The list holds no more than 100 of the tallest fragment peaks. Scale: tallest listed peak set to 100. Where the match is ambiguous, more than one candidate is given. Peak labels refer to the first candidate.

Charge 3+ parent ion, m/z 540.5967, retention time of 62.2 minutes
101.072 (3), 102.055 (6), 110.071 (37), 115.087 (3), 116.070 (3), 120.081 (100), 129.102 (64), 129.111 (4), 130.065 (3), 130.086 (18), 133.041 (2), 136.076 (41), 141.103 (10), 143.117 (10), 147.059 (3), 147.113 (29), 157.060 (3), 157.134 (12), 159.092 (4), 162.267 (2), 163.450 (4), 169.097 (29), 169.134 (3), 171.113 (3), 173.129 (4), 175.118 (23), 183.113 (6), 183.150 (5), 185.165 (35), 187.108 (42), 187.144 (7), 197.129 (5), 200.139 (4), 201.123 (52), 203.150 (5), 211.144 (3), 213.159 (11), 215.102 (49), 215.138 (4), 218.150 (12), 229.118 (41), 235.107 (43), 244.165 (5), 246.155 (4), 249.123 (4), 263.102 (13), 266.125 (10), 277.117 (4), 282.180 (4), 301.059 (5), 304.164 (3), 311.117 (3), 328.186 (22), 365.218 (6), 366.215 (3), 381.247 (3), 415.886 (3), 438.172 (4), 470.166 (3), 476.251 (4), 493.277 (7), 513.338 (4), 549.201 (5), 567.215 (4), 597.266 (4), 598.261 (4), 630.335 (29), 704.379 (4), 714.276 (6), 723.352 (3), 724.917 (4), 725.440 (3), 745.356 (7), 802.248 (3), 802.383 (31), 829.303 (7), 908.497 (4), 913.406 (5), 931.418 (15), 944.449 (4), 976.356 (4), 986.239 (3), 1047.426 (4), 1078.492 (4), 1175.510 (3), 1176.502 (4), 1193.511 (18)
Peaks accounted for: 147.113 [y1] | 218.150 [y2] | 365.218 [y3] | 183.113 [y3^2] | 493.277 [y4] | 630.335 [y5] | 745.356 [y6] | 802.383 [y7] | 931.418 [y8] | 1078.492 [y9] | 1193.511 [y10] | 597.266 [y10^2] | 215.102 [b2] | 328.186 [b3] | 129.102 [y1-H2O] | 130.086 [y1-NH3] | 200.139 [y2-H2O] | 201.123 [y2-NH3] | 476.251 [y4-NH3] | 1175.510 [y10-H2O] | 1176.502 [y10-NH3] | 187.108 [a2] | 185.165 [internal LV-CO] | 213.159 [internal LV] | 229.118 [internal DL] | 235.107 [internal DF-CO] | 249.123 [internal FE-CO] | 263.102 [internal DF] | 266.125 [internal HQ] | 277.117 [internal FE] | 438.172 [internal GN[Deamidated]HQ] | 101.072 [imm. Q] | 102.055 [imm. E] | 110.071 [imm. H] | 120.081 [imm. F]
Peptide call: VDLVDFEGN[Deamidated]HQFAK, almost certain
Formula: C73H106N18O24
Monoisotopic mass: 1618.7627 Da
Intensity explained: 71%
Bond coverage: 12 of 13
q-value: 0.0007
Order not fixed by the main ion series: V1-D2

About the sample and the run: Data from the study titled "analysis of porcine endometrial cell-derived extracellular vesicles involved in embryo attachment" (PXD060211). The biological source of the sample is Sus scrofa domesticus. The sample: strain: primary endometrial cells; material: extracellular vesicles from cell culture medium; medium: DMEM without fetal bovine serum. The protease used was trypsin. The instrument used was Q Exactive.